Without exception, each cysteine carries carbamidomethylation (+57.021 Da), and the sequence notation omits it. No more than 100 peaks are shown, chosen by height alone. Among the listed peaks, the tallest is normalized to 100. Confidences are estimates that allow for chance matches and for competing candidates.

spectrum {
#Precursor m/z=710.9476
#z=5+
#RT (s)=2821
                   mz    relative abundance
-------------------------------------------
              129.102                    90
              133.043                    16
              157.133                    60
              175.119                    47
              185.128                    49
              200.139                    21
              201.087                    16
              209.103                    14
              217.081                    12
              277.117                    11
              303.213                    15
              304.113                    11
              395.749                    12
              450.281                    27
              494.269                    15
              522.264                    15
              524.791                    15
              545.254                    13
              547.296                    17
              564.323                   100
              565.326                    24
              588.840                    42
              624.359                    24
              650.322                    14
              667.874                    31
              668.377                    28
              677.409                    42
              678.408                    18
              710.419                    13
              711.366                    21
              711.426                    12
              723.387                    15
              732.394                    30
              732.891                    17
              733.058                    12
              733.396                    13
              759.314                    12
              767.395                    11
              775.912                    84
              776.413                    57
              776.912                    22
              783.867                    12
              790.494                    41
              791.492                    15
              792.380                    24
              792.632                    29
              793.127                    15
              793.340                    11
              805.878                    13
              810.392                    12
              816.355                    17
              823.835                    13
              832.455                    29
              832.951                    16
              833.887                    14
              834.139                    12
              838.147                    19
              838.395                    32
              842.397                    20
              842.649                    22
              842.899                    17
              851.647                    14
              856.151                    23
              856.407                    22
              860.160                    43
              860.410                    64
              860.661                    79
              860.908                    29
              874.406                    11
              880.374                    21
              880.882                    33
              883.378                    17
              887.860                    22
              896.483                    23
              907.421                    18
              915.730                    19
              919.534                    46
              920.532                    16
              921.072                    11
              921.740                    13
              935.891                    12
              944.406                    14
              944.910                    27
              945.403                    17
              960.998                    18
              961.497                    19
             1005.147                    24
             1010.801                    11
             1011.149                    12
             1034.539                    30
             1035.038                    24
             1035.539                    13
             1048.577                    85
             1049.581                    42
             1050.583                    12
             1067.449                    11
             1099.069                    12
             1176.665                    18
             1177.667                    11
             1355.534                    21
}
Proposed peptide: LAEAHQQECCQKFEQLSESAKEELINFKR
Conf.: almost certain, 99%
Mods: only the fixed ones
Formula: C151H240N44O51S2
Calculated mass: 3549.6981 Da
Precursor mass error: +1.0 ppm
Matched intensity: 64%
From protein: Sorting nexin-5 (SNX5, Q9Y5X3)
Protein positions: 338-366
Species: Homo sapiens
Matched peaks: 175.12 y1+, 303.21 y2+, 450.28 y3+, 564.32 y4+, 677.41 y5+, 790.49 y6+, 395.75 y6++, 919.53 y7+, 1048.58 y8+, 524.79 y8++, 1176.67 y9+, 588.84 y9++, 624.36 y10++, 667.87 y11++, 732.39 y12++, 775.91 y13++, 832.46 y14++, 896.48 y15++, 961.00 y16++, 1034.54 y17++, 185.13 b2+, 522.26 b5+, 650.32 b6+, 907.42 b8+, 1067.45 b9+, 1355.53 b11+, 880.37 b14++, 944.41 b15++, 921.07 b23+++, 547.30 y4-NH3+, 723.39 y12-H2O++, 767.40 y13-NH3++, 935.89 b15-NH3++, 157.13 a2+, 494.27 a5+, 200.14 int. AK, 201.09 int. AE, 209.10 int. AH, 217.08 int. SE, 277.12 int. FE, 304.11 int. SES, 133.04 imm(C(cam)), 565.33 y4+ isotope, 668.38 y11++ isotope, 678.41 y5+ isotope, 732.89 y12++ isotope, 733.40 y12++ 2nd isotope, 776.41 y13++ isotope, 776.91 y13++ 2nd isotope, 791.49 y6+ isotope, 832.95 y14++ isotope, 880.88 b14++ isotope, 920.53 y7+ isotope, 944.91 b15++ isotope, 961.50 y16++ isotope, 1035.04 y17++ isotope, 1035.54 y17++ 2nd isotope, 1049.58 y8+ isotope, 1050.58 y8+ 2nd isotope, 1177.67 y9+ isotope

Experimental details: Material from Homo sapiens was analysed. Experimental condition: clinical group: histologically normal; time: fetal; material: testis; extract: basic reversed-phase peptide fractionation; method: basic reversed-phase fractionation, LTQ Orbitrap Elite; fraction: 05. The digestion used trypsin. Ions fragmented via HCD.